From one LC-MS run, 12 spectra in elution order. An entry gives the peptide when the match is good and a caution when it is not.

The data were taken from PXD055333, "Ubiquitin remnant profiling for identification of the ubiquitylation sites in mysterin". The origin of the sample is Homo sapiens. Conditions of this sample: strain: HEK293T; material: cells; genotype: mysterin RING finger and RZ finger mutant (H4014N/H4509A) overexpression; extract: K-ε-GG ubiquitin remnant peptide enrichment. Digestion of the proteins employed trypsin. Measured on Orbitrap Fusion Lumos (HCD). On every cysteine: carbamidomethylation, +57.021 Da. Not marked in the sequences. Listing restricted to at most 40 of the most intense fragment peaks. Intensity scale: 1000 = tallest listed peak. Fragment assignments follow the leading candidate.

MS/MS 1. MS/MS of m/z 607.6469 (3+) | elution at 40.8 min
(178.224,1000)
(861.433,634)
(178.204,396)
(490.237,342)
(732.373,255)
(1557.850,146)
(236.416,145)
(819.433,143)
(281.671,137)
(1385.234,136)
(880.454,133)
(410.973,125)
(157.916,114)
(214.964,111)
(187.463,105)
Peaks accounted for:
490.24,y4
732.37,y5 +K[GG]
861.43,b9
Likeliest peptide: KALAAAGYDVEK[GG]NNSR
Conf.: 60%

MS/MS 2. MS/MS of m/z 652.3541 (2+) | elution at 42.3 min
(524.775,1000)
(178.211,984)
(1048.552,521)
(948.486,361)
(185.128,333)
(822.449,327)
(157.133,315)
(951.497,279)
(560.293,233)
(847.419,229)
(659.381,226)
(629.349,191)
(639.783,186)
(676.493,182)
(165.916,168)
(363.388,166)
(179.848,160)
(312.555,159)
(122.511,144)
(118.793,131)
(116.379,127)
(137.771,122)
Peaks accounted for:
659.38,y6
822.45,y7 +Y
951.50,y8 +E
1048.55,y9 +P
524.78,y9^2
560.29,y10^2 +A
185.13,b2 +AL
157.13,a2
Likeliest peptide: ALAPEYAK[GG]AAGK
Conf.: 70%
Alternatives: ALAPEYAKAAGK[GG] (20%)
Protein match: Protein disulfide-isomerase (P4HB, P07237)

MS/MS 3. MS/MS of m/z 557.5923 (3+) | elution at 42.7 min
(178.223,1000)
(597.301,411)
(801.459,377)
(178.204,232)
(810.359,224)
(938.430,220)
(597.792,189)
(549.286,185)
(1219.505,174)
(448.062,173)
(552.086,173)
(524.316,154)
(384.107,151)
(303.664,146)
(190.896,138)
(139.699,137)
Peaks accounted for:
549.29,y3 +K[GG]CK
810.36,y5 +CT
938.43,y6 +Q
Likeliest peptide: FGIQEGTQCTK[GG]CK
Conf.: 75%
Alternatives: FGIQEGTQCTKCK[GG] (10%)
Protein match: Collectin-12 (COLEC12, Q5KU26)

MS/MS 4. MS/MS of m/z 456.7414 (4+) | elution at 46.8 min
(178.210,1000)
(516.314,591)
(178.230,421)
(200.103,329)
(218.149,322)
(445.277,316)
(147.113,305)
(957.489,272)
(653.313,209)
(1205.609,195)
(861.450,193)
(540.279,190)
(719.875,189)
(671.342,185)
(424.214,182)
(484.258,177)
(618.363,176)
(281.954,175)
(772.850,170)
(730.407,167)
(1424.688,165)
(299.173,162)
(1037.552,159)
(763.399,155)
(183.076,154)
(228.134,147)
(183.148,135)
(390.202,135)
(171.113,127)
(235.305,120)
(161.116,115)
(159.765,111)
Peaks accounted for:
147.11,y1 +K
218.15,y2 +A
445.28,y4 +NL
516.31,y5 +A
730.41,y7 +DV
861.45,y8 +M
671.34,y11^2 +HTK[GG]
719.88,y12^2 +P
763.40,y13^2 +S
171.11,b2 +VA
299.17,b3 +Q
Likeliest peptide: VAQSPHTK[GG]MDVANLAK
Conf.: 99%
Mass error: +0.3 ppm
Intensity explained: 36%
Protein match: Rac GTPase-activating protein 1 (RACGAP1, Q9H0H5)

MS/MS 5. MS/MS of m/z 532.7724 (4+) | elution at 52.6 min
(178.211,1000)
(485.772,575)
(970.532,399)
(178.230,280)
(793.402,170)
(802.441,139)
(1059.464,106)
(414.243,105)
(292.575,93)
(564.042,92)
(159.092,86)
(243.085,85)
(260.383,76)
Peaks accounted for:
802.44,y6
970.53,y8 +PA
485.77,y8^2
1059.46,b9
159.09,immonium W
Likeliest peptide: WKNSDEADLVPAK[GG]EANVK
Conf.: 55%

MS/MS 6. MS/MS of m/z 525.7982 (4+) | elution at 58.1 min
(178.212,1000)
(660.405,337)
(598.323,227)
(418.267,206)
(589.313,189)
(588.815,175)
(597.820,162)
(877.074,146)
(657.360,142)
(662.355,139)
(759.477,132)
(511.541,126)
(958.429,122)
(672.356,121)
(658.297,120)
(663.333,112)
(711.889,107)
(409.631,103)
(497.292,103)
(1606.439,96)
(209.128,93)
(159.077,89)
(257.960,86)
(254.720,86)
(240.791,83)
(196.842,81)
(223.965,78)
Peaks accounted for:
418.27,y4
660.41,y5 +K[GG]
759.48,y6 +V
597.82,b11^2
209.13,b2-NH3
588.82,b11-H2O^2
589.31,b11-NH3^2
662.36,b12-H2O^2
711.89,b13-H2O^2
598.32,b11^2+i
Likeliest peptide: KPTLDKPSPETFVK[GG]SAIK
Conf.: 60%

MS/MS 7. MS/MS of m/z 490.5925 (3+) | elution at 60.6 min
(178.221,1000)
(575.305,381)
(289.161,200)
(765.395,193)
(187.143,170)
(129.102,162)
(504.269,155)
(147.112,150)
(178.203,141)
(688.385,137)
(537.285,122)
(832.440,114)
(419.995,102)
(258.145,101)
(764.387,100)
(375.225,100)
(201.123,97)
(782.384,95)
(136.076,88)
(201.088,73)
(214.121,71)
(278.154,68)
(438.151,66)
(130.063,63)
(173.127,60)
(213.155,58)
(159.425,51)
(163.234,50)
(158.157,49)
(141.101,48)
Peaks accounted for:
147.11,y1 +K
375.23,y3 +VE
504.27,y4 +E
575.31,y5 +A
688.39,y6 +L
832.44,y8 +GS
537.29,b3 +K[GG]FF
782.38,b6 +TGS
129.10,y1-H2O
258.15,y2-H2O
764.39,b6-H2O
Likeliest peptide: K[GG]FFTGSLAEVEK
Conf.: 99%
Mass error: -0.4 ppm
Intensity explained: 38%
Protein match: E3 ubiquitin-protein ligase TRIM32 (TRIM32, Q13049)

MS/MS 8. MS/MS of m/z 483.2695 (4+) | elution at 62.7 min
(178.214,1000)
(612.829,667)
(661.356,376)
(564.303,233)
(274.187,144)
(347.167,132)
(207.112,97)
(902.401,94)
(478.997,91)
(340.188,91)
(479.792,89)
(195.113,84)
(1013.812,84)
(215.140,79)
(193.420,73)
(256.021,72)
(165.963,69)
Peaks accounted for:
274.19,y2 +VR
564.30,y8^2
612.83,y9^2 +P
661.36,y10^2 +P
195.11,int PP
340.19,int PEL
Likeliest peptide: VGPELLPPPK[GG]HTFEVR
Conf.: 90%
Mass error: +0.9 ppm
Intensity explained: 46%
Protein match: DNA polymerase epsilon catalytic subunit A (POLE, Q07864)

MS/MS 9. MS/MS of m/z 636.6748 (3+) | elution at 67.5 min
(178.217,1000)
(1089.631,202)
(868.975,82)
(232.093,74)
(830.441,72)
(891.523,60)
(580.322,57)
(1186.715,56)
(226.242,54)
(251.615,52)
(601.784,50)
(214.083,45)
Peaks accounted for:
891.52,y6
1089.63,y8 +PT
232.09,b3 +SSG
830.44,y14-NH3^2
214.08,b3-H2O
Likeliest peptide: SSGASVTTQPTEFKIK[GG]L
Conf.: 30%
Alternatives: SSGASVTTQPTEFK[GG]IKL (25%)

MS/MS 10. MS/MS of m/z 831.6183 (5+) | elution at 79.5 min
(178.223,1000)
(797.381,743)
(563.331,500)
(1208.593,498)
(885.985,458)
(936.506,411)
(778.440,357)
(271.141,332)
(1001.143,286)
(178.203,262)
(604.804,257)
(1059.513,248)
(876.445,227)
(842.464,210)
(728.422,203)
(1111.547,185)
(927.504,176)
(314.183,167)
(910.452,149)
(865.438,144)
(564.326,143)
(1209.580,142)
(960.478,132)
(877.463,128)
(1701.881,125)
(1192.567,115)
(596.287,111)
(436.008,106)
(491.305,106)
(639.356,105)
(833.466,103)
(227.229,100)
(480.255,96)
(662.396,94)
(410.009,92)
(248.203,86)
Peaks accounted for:
563.33,y5
662.40,y6 +V
778.44,y15^2
842.46,y16^2 +Q
885.99,y17^2 +S
936.51,y18^2 +T
876.45,b7
1192.57,b20^2
833.47,y16-H2O^2
877.46,y17-NH3^2
927.50,y18-H2O^2
Likeliest peptide: LYKDDQLLDDGK[GG]TLGECGFTSQTARPQAPATVGLAFR
Conf.: 55%

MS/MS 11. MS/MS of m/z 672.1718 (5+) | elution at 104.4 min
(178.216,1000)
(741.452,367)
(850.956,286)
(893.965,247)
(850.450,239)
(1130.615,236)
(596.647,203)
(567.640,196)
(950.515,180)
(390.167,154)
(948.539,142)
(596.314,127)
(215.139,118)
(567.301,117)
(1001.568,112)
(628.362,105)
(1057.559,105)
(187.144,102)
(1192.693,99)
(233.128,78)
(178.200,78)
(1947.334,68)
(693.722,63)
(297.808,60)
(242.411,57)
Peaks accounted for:
948.54,y8
850.45,y14^2
567.30,y14^3
893.97,y15^2 +S
596.31,y15^3
950.52,y16^2 +L
1057.56,y18^2 +TL
628.36,b6
741.45,b7 +I
1001.57,b9 +PY
1130.62,b10 +E
187.14,int IT-CO
215.14,int IT
390.17,int PYE
567.64,y14^3+i
596.65,y15^3+i
850.96,y14^2+i
Likeliest peptide: KGELSIIPYEITLLSPCLHMLPHLHFGLK
Conf.: 90%
Mass error: +1.1 ppm
Intensity explained: 67%
Protein match: Lysine--tRNA ligase (KARS1, Q15046)

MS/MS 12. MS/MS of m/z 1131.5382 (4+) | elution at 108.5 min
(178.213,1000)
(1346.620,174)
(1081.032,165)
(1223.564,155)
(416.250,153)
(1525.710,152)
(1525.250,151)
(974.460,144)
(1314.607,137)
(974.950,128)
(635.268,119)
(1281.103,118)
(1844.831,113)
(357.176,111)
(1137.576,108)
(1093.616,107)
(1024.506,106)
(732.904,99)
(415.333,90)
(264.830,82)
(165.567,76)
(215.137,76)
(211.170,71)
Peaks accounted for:
416.25,y4
974.46,y9
1314.61,y12 +PEN
357.18,b3 +IQD
635.27,b5 +YD
Likeliest peptide: IQDYDVSLDK[GG]ALDELMDGDIIVFQKDDPENDNSELPTAK
Conf.: 30%
Alternatives: IQDYDVSLDKALDELMDGDIIVFQK[GG]DDPENDNSELPTAK (30%)